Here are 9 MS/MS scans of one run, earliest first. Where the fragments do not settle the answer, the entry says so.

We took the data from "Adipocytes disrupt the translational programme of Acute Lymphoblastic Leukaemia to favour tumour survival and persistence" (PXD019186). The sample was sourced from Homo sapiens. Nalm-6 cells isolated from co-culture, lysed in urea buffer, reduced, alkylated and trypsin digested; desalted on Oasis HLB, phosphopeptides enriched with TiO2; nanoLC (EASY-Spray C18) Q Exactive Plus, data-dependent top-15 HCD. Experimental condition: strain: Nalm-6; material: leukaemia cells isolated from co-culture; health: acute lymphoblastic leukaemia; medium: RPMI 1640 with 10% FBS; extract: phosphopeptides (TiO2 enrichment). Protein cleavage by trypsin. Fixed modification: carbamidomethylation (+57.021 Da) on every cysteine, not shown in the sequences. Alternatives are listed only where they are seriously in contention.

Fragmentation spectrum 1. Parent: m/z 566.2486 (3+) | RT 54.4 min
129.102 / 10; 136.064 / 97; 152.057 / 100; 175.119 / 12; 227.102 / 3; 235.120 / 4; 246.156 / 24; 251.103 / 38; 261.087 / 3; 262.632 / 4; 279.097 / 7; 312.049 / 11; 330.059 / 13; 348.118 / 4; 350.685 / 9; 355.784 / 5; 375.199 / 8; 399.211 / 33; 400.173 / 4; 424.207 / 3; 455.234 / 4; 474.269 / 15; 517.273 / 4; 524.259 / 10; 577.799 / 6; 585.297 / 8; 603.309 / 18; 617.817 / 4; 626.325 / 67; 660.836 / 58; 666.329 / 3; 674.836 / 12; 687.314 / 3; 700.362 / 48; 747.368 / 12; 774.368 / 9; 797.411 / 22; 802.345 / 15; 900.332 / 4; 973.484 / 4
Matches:
#1 DYS(+79.97)PSRNPPEVEAR - 99%
Elemental formula: C68H106N21O28P
Theoretical neutral mass: 1695.7254 Da
Error: -0.8 ppm
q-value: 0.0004
Neutral mass: 1695.724 Da
Explained peaks:
175.119	y1
227.102	internal PE
246.156	y2
251.103	a2
261.087	b2-18
279.097	b2
348.118	b3-98
350.685	y6^2+
375.199	y3
399.211	y7^2+
455.234	internal PSRN
474.269	y4
577.799	y10^2+
585.297	y5-18
603.309	y5
617.817	y11-17^2+
626.325	y11^2+
660.836	y12-98^2+
700.362	y6
797.411	y7
802.345	b7-98
900.332	b7

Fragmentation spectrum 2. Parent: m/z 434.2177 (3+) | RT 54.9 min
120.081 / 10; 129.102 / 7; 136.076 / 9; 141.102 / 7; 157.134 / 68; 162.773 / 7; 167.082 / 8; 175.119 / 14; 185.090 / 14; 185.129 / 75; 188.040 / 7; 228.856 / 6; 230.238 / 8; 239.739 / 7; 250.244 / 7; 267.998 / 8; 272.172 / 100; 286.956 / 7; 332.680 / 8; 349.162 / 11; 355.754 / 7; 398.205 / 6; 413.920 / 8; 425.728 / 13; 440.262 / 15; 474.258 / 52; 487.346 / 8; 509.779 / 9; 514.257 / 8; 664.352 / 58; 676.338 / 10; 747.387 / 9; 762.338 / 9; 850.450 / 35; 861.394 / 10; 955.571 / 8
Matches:
#1 LAAPSVSHVS(+79.97)PR - 95%
Elemental formula: C53H90N17O19P
Theoretical neutral mass: 1299.6337 Da
Error: -1.8 ppm
Neutral mass: 1299.631 Da
Explained peaks:
157.134	a2
167.082	internal PS-18
175.119	y1
185.090	internal PS
185.129	b2
272.172	y2
332.680	y6-98^2+
425.728	y8-98^2+
440.262	y4-98
474.258	y9-98^2+
509.779	y10-98^2+
664.352	y6-98
762.338	y6
850.450	y8-98
861.394	y7

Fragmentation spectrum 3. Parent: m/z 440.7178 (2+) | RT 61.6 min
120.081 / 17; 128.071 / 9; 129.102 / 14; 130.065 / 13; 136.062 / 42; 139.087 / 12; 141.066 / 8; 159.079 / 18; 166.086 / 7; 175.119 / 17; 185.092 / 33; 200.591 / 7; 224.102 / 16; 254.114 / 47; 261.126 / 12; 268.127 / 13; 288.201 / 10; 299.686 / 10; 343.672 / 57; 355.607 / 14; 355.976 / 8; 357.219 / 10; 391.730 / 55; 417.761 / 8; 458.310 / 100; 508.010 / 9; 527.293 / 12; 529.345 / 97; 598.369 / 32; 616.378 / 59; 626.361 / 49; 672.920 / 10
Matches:
#1 S(+79.97)PSAGILR - 98%
Elemental formula: C34H62N11O14P
Theoretical neutral mass: 879.4215 Da
Error: -0.6 ppm
Neutral mass: 879.421 Da
Explained peaks:
175.119	y1
185.092	internal PS
254.114	b3-98
288.201	y2
299.686	y6-18^2+
357.219	y7^2+
391.730	precursor-98^2+
458.310	y4
529.345	y5
598.369	y6-18
616.378	y6

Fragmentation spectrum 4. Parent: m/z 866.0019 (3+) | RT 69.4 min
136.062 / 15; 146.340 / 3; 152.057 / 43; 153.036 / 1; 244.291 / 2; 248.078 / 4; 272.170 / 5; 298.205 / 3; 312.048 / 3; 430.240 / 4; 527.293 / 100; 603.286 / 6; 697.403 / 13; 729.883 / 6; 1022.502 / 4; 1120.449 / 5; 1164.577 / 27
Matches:
#1 KSNCLGTDEDSQDS(+79.97)S(+79.97)DGIPSAPR - 35%
#2 KSNCLGTDEDS(+79.97)QDS(+79.97)SDGIPSAPR - 30%
#3 KSNCLGTDEDS(+79.97)QDSS(+79.97)DGIPSAPR - 20%
Neutral mass: 2594.984 Da
Explained peaks for the first candidate:
272.170	y2
430.240	y4
527.293	y5
603.286	b5
697.403	y7
1120.449	b10

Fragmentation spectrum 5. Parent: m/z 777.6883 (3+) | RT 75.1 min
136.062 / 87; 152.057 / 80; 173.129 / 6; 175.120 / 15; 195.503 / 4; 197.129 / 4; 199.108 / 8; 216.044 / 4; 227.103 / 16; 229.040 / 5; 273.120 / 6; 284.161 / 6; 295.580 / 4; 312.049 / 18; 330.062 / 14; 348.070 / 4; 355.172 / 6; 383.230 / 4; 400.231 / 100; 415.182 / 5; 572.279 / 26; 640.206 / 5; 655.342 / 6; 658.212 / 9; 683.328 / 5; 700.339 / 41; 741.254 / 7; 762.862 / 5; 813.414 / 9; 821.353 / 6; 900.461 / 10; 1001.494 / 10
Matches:
#1 SGQSLTVPESTY(+79.97)TSIQGDPQR - 25%
#2 SGQSLT(+79.97)VPESTYTSIQGDPQR - 20%
#3 SGQS(+79.97)LTVPESTYTSIQGDPQR - 15%
#4 SGQSLTVPES(+79.97)TYTSIQGDPQR - 10%
Neutral mass: 2330.043 Da
Explained peaks for the first candidate:
175.120	y1
197.129	internal VP
199.108	internal PE-28
216.044	imm(Y(ph))
227.103	internal PE
273.120	b3
400.231	y3
415.182	internal PEST
572.279	y5
655.342	b7-18
658.212	internal PESTY(+79.97)
700.339	y6
900.461	y8
1001.494	y9

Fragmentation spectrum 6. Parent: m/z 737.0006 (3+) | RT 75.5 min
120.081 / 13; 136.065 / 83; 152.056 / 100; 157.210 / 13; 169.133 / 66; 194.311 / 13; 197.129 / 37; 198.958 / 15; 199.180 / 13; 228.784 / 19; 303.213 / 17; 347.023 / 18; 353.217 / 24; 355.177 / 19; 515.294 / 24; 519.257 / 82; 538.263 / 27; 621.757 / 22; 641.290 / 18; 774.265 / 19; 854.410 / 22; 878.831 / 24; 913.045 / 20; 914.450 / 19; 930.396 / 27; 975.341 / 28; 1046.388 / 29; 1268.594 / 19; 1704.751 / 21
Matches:
#1 AASSPSNPAALPVASDSS(+79.97)PMGSK - 40%
#2 AASSPSNPAALPVASDS(+79.97)SPMGSK - 10%
#3 AASSPSNPAALPVAS(+79.97)DSSPMGSK - 5%
Neutral mass: 2207.980 Da
Explained peaks for the first candidate:
353.217	internal PAAL
519.257	y5
538.263	internal PSNPAA
621.757	y12^2+
854.410	b10
975.341	y9
1046.388	y10

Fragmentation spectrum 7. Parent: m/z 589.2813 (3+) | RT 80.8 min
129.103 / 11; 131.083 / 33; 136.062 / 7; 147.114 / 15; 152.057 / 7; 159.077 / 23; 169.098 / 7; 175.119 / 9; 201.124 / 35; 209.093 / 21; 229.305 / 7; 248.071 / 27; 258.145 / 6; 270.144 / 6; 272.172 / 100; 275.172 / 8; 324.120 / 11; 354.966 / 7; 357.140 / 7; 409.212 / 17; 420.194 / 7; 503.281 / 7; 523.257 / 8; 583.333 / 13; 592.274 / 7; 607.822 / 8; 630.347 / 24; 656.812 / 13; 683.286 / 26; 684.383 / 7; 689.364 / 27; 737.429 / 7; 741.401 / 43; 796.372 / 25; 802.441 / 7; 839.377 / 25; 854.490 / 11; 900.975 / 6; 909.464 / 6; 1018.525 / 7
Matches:
#1 QPDISCILGTGGKS(+79.97)PR - 90%
Elemental formula: C70H121N22O27PS
Theoretical neutral mass: 1764.8230 Da
Error: -0.5 ppm
Neutral mass: 1764.822 Da
Explained peaks:
131.083	internal GT-28
159.077	internal GT
175.119	y1
201.124	internal IS
209.093	b2-17
248.071	internal SC
272.172	y2
324.120	b3-17
420.194	y8^2+
523.257	b5-18
583.333	y6-98
607.822	y12-98^2+
656.812	y12^2+
683.286	b6-18
684.383	y7-98
741.401	y8-98
796.372	b15^2+
839.377	y8
854.490	y9-98

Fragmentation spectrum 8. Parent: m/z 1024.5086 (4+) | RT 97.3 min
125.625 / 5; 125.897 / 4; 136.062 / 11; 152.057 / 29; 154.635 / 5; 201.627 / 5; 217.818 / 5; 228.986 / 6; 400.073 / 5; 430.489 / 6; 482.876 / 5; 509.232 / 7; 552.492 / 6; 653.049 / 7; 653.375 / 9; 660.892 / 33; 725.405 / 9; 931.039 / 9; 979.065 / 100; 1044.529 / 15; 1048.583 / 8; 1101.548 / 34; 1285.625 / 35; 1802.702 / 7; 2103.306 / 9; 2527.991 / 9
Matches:
#1 RGPLSQNGSFGPSPVSGGECS(+79.97)PPLTVEPPVRPLSATLNR - 45%
#2 RGPLSQNGSFGPSPVS(+79.97)GGECSPPLTVEPPVRPLSATLNR - 10%
Neutral mass: 4094.005 Da
Explained peaks for the first candidate:
201.627	y3^2+
653.049	y18^3+
660.892	y12^2+
725.405	y13^2+
979.065	y18^2+
1044.529	b10
1101.548	b11
1285.625	b13

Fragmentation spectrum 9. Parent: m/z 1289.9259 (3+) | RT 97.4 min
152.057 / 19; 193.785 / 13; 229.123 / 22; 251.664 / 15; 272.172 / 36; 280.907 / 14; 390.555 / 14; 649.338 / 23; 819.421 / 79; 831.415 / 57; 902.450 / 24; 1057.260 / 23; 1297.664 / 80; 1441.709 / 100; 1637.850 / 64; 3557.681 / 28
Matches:
#1 ALASIYS(+79.97)PDHSSNNFSSSPSTPVGSPQGLAGTSQWPR - 20%
#2 ALASIYSPDHSSNNFSSS(+79.97)PSTPVGSPQGLAGTSQWPR - 15%
#3 ALAS(+79.97)IYSPDHSSNNFSSSPSTPVGSPQGLAGTSQWPR - 5%
Neutral mass: 3866.756 Da
Explained peaks for the first candidate:
272.172	y2
649.338	y12^2+
819.421	y16^2+
831.415	y7
902.450	y8
1297.664	y12
1441.709	y14
1637.850	y16